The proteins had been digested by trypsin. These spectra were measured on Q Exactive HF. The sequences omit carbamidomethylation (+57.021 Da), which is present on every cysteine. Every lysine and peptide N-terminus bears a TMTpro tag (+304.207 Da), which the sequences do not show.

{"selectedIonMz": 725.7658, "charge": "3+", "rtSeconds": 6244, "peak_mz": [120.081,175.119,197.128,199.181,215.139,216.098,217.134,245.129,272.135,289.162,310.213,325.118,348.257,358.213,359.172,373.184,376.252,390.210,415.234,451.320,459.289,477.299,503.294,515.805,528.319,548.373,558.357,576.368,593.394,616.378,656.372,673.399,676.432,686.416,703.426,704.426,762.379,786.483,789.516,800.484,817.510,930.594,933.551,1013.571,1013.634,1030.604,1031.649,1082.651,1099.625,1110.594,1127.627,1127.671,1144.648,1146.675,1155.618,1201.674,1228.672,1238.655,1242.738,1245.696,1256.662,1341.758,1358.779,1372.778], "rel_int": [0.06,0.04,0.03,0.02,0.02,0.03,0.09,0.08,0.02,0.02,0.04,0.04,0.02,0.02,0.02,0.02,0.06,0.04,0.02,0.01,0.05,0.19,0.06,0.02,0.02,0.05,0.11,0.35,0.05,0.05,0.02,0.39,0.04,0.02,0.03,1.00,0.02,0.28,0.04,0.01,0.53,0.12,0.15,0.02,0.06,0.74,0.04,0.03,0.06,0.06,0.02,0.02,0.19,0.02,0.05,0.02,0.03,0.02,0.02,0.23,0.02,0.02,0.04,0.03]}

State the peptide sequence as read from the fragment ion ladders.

Precursor at m/z 725.7658 and 3+, hence neutral mass 2174.276 Da.

y series read C-terminus first; origin at water plus a proton (19.018):
y1 175.119: +156.101 = R
y2 289.162: +114.043 = N
y3 390.210: +101.048 = T
y4 503.294: +113.084 = L/I
y5 616.378: +113.084 = L/I
y6 673.399: +57.021 = G
y7 786.483: +113.084 = L/I
y8 933.551: +147.068 = F
y9 1030.604: +97.053 = P
y10 1144.648: +114.044 = N
y11 1245.696: +101.048 = T
y12 1358.779: +113.083 = L/I
MH+ - last y ion: 816.50 = a gap, left open

Beginning at a proton (1.007), read the b ions from the N-terminus:
b1 376.252: +375.245 = A with the terminal +304.21
b2 477.299: +101.047 = T
b3 576.368: +99.069 = V
b4 704.426: +128.058 = Q
b5 817.510: +113.084 = L/I
b6 930.594: +113.084 = L/I
b7 1031.649: +101.055 = T
b9 1242.738: +211.089 = maybe N + P; order not shown

So the match is ATVQLLTNPFIGLLTNR, and its mass works out to 2174.275 Da. The steps do not tell L from I, so the letters chosen there are not shown by the ladders.

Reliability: 0.99
Marked peaks:
| m/z | ion |
|---|---|
| 120.081 | imm. F |
| 175.119 | y1 |
| 197.128 | int LT-H2O |
| 215.139 | int LT |
| 216.098 | int TN |
| 217.134 | int PF-CO |
| 245.129 | int PF |
| 272.135 | y2-NH3 |
| 289.162 | y2 |
| 348.257 | a1 |
| 358.213 | int PFI |
| 359.172 | int NPF |
| 373.184 | y3-NH3 |
| 376.252 | b1 |
| 390.210 | y3 |
| 415.234 | int PFIG |
| 459.289 | b2-H2O |
| 477.299 | b2 |
| 503.294 | y4 |
| 515.805 | y9++ |
| 528.319 | int PFIGL |
| 548.373 | a3 |
| 558.357 | b3-H2O |
| 576.368 | b3 |
| 616.378 | y5 |
| 656.372 | y6-NH3 |
| 673.399 | y6 |
| 676.432 | a4 |
| 686.416 | b4-H2O |
| 704.426 | b4 |
| 786.483 | y7 |
| 789.516 | a5 |
| 800.484 | b5-NH3 |
| 817.510 | b5 |
| 930.594 | b6 |
| 933.551 | y8 |
| 1013.571 | y9-NH3 |
| 1013.634 | b7-H2O |
| 1030.604 | y9 |
| 1031.649 | b7 |
| 1127.627 | y10-NH3 |
| 1127.671 | b8-H2O |
| 1144.648 | y10 |
| 1228.672 | y11-NH3 |
| 1242.738 | b9 |
| 1245.696 | y11 |
| 1341.758 | y12-NH3 |
| 1358.779 | y12 |
| 1372.778 | b10-NH3 |